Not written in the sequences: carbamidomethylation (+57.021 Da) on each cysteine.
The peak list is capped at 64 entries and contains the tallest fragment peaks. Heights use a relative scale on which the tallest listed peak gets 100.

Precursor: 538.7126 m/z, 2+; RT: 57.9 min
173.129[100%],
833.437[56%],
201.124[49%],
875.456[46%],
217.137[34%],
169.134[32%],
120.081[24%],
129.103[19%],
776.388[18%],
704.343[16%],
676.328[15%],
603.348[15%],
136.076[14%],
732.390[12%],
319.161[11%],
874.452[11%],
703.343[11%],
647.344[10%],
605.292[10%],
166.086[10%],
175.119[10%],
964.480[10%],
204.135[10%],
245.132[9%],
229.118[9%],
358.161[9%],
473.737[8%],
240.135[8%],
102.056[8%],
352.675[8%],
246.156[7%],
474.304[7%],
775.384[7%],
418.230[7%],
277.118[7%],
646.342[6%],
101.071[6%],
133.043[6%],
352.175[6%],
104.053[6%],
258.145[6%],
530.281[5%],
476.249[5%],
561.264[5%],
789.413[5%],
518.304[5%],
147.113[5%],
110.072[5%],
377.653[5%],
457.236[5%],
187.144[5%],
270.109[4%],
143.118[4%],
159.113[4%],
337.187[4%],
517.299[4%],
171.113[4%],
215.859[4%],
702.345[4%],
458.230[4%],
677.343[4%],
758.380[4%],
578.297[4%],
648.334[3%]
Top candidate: CGKEFCEF (confidence 0.60)
Measured neutral mass: 1075.411 Da
Interpreted peaks: {"102.056": "Imm-E", "120.081": "Imm-F", "133.043": "a1+", "166.086": "y1+", "277.118": "y2-H2O+"}
Probably mixed in: LMTEESVIR (2+), giving y1+ 175.119, b2+ 245.132, y4+ 474.304, y5+ 603.348, y6+ 732.390, y7+ 833.437, y8+ 964.480

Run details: Organism: Mus musculus. Sample details: genotype: wild type; health: healthy. Digestion enzyme: trypsin. Instrument and fragmentation method: Q Exactive HF-X, HCD.